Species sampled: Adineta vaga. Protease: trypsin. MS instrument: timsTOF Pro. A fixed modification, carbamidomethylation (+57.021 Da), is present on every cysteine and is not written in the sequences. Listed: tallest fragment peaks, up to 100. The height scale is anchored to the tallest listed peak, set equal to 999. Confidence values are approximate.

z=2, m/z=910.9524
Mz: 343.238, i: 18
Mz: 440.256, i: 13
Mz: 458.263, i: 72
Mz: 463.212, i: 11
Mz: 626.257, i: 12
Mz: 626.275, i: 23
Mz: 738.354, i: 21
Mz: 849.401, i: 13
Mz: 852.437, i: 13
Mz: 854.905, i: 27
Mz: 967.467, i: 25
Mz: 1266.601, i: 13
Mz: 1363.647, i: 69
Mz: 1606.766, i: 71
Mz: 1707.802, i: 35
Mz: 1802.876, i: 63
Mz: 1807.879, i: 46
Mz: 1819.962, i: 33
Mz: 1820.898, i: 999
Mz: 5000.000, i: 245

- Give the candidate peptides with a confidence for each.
  ITKDPNNADLLYCQR
Assignment confidence: almost certain, 99%
Alternatives: none in contention

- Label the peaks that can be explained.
  1820.898 p
458.263 b4
1606.766 y13
1363.647 y11
1707.802 y14
967.467 y7
626.275 y4
343.238 b3
440.256 b4-H2O
1266.601 y10
852.437 y6
463.212 y3

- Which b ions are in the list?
  b3 and b4.